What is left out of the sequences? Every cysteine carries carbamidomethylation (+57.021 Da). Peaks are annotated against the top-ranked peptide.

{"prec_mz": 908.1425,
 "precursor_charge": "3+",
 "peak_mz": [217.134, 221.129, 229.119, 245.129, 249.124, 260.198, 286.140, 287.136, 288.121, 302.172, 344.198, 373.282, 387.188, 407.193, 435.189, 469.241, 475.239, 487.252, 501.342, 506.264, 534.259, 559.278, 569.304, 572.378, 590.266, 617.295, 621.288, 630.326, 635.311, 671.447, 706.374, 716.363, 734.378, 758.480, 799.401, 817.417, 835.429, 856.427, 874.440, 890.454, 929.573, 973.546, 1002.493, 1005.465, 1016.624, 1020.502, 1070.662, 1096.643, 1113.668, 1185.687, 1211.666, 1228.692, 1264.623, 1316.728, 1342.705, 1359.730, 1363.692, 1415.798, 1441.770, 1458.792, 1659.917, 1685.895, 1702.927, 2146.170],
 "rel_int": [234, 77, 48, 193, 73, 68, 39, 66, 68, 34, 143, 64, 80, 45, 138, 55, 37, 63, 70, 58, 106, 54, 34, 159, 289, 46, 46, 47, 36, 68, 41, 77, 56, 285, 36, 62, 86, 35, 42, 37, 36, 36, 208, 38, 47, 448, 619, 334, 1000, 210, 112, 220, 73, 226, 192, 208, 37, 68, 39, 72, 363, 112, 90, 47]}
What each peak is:
217.134: int. PF-CO
221.129: a2
229.119: int. EV
245.129: int. PF
249.124: b2
260.198: y2
286.140: int. GEV
287.136: int. TGQ
288.121: int. TGE
302.172: int. SLT
344.198: int. PFV
373.282: y3
387.188: int. TGEV
407.193: a4
435.189: b4
475.239: int. PFVM
501.342: y4
506.264: a5
534.259: b5
572.378: y5
590.266: int. PFVMD
621.288: b6
671.447: y6
706.374: a7
716.363: b7-H2O
734.378: b7
758.480: y7
817.417: b8-H2O
835.429: b8
874.440: b9-H2O
929.573: y8
1002.493: b10-H2O
1020.502: b10
1096.643: y10-NH3
1113.668: y10
1211.666: y11-NH3
1228.692: y11
1264.623: b12
1342.705: y12-NH3
1359.730: y12
1363.692: b13
1441.770: y13-NH3
1458.792: y13
1685.895: y15-NH3
1702.927: y15
Sequence: FTGEVSLTGQPFVMDPSK(carb)SVAQLLK (very likely)
Mods: carbamylation on K18
Matched intensity: 74%
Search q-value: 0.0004
Protein: Elongation factor Ts (tsf, A0ABD0BS32)
Organism: Enterobacter cloacae
Measured neutral mass: 2721.406 Da

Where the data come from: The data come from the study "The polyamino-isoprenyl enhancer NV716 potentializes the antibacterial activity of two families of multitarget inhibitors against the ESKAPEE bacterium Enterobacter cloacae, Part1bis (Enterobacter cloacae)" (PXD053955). Source organism: Enterobacter cloacae. Conditions of this sample: strain: ATCC 23355; material: cell lysate; extract: streptavidin enrichment of click-labelled proteins. Proteins were cut into peptides with trypsin. Run on Q Exactive Plus. These are deconvoluted peaks, so an ion of higher charge, the precursor included, can appear at its 1+ m/z.